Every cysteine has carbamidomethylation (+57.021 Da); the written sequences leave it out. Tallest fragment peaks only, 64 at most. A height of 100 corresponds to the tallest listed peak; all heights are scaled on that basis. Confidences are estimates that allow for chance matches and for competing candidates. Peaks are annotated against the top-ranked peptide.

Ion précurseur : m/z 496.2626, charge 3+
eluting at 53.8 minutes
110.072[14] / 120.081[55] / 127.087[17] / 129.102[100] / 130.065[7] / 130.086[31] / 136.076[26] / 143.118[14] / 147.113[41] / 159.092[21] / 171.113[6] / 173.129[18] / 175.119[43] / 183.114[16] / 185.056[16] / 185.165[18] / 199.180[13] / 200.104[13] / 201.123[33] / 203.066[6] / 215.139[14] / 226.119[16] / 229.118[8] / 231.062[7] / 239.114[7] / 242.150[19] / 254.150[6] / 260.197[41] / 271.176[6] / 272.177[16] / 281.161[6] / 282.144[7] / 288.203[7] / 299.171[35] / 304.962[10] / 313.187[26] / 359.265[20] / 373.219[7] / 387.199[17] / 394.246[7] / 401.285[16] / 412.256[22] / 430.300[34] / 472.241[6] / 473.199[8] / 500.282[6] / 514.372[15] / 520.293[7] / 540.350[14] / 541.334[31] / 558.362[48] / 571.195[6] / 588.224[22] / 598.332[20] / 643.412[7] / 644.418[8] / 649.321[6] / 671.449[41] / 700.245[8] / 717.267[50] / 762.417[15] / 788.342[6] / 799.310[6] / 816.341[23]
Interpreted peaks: 147.11 [y1]; 260.20 [y2]; 359.27 [y3]; 430.30 [y4]; 558.36 [y5]; 671.45 [y6]; 231.06 [b2]; 473.20 [b4]; 588.22 [b5]; 717.27 [b6]; 816.34 [b7]; 129.10 [y1-H2O]; 130.09 [y1-NH3]; 541.33 [y5-NH3]; 571.20 [b5-NH3]; 700.25 [b6-NH3]; 799.31 [b7-NH3]; 203.07 [a2]; 788.34 [a7]; 299.17 [int. QAV]; 313.19 [int. IQA]; 412.26 [int. VIQA]; 472.24 [int. KDEV]
Ranking:
#1 DDNKDEVIQAVIK (99%)
Modified residues: none
Precursor mass error: -1.0 ppm
Intensity explained: 51%
Bonds covered: 10 of 12
Organism: Dreissena polymorpha
Neutral mass: 1485.766 Da

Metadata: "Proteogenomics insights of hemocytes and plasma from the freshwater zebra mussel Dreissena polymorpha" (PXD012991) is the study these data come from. Sampled organism(s): Dreissena polymorpha. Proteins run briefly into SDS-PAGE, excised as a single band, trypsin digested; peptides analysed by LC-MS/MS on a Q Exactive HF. Enzyme used for proteolysis: trypsin.